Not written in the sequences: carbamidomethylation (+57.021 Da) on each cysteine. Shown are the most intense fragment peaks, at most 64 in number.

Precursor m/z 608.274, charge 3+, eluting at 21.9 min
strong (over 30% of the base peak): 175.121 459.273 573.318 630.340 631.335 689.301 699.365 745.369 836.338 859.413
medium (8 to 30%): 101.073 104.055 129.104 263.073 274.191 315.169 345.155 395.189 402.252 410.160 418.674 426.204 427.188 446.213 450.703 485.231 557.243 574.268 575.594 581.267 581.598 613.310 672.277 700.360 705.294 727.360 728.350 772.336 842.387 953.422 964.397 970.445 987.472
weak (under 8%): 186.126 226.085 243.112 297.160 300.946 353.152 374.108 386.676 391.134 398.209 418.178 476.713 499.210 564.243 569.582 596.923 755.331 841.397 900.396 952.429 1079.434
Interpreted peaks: y1 (175.12) | y2 (274.19) | y3 (402.25) | y4 (459.27) | y5 (573.32) | y6 (630.34) | y7 (745.37) | y8 (859.41) | y9 (987.47) | b2 (186.13) | b3 (315.17) | b4 (446.21) | b5 (574.27) | b6 (689.30) | b6²⁺ (345.16) | b7 (836.34) | b7²⁺ (418.67) | b8 (964.40) | y6-NH3 (613.31) | y8-NH3 (842.39) | y9-NH3 (970.45) | b3-H2O (297.16) | b5-NH3 (557.24) | b6-NH3 (672.28) | b7-CH4SO (772.34) | b7-NH3²⁺ (410.16) | b8-CH4SO (900.40) | internal QN (243.11) | internal DM[+15.9949] (263.07) | internal QDM[+15.9949] (391.13) | immonium Q (101.07) | immonium M (104.06)
Candidate sequences: {"KGEMQDM[+15.9949]QNN[+0.9840]GNGQVR": "98%"}
Chemical formula: C69H115N25O29S2; Theoretical neutral mass: 1821.7734 Da; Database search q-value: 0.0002; Residues whose order the peaks leave open: K1-G2

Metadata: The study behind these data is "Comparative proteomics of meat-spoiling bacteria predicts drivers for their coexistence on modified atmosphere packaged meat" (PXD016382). Protease: trypsin. Instrument: Q Exactive HF-X; fragmentation: HCD.